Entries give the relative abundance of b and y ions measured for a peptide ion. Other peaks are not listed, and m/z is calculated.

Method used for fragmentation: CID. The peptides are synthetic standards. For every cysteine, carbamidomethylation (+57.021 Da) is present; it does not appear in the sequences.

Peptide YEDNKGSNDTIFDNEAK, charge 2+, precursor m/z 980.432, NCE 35
293.113 2 b2+
347.193 1 y3+
408.140 2 b3+
461.235 30 y4+
469.235 1 y8++
512.204 1 b9++
522.183 6 b4+
562.728 1 b10++
576.262 16 y5+
619.270 1 b11++
627.286 1 y11++
650.278 13 b5+
707.299 7 b6+
719.844 10 y13++
723.331 53 y6+
750.318 1 b13++
776.866 65 y14++
794.332 5 b7+
807.339 2 b14++
834.379 32 y15++
836.415 16 y7+
871.861 4 b15++
898.900 7 y16++
907.379 4 b16++
908.374 6 b8+
937.463 53 y8+
1023.401 29 b9+
1052.490 13 y9+
1124.449 5 b10+
1166.532 15 y10+
1237.533 21 b11+
1253.564 19 y11+
1310.586 100 y12+
1384.602 10 b12+
1438.681 8 y13+
1499.629 34 b13+
1552.724 1 y14+
1613.671 3 b14+
1667.751 1 y15+
1742.714 10 b15+
1796.793 2 y16+
1813.751 3 b16+

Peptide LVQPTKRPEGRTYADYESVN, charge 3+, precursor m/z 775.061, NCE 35
232.129 1 y2+
319.161 1 y3+
334.211 1 b6++
341.218 8 b3+
412.261 1 b7++
448.204 1 y4+
525.309 4 b9++
539.319 1 b5+
553.819 1 b10++
609.275 1 y10++
611.267 4 y5+
631.870 2 b11++
667.414 1 b6+
702.307 2 y12++
750.834 6 y13++
797.331 1 y7+
799.444 3 b14++
823.515 1 b7+
828.884 2 y14++
856.958 64 b15++
892.932 1 y15++
920.568 1 b8+
938.489 12 b16++
943.456 3 y16++
960.395 2 y8+
991.982 100 y17++
1003.010 42 b17++
1046.526 35 b18++
1049.610 3 b9+
1056.011 26 y18++
1061.442 1 y9+
1096.061 51 b19++
1105.545 2 y19++
1106.632 1 b10+
1217.543 1 y10+
1262.733 1 b11+
1274.565 1 y11+
1403.607 1 y12+
1500.660 1 y13+

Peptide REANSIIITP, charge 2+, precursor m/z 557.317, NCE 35
217.118 11 y2+
286.151 1 b2+
330.202 2 y3+
336.177 1 b6++
357.188 1 b3+
392.719 2 b7++
443.286 3 y4+
449.261 18 b8++
471.231 1 b4+
499.785 100 b9++
643.403 1 y6+
671.347 3 b6+
757.445 1 y7+
784.431 8 b7+
828.483 1 y8+
897.515 24 b8+
957.525 1 y9+
998.563 23 b9+

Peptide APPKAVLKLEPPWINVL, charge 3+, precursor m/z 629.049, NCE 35
231.170 1 y2+
266.150 1 b3+
345.213 2 y3+
403.268 1 b8++
458.297 1 y4+
459.810 1 b9++
465.282 1 b5+
524.332 21 b10++
564.350 1 b6+
572.858 2 b11++
621.384 1 b12++
644.377 1 y5+
661.398 1 y11++
677.434 1 b7+
714.424 15 b13++
741.429 1 y6+
770.966 27 b14++
805.529 1 b8+
827.988 100 b15++
838.482 4 y7+
859.024 1 y15++
877.522 45 b16++
918.614 1 b9+
967.525 1 y8+
1047.656 1 b10+
1080.609 1 y9+
1144.709 1 b11+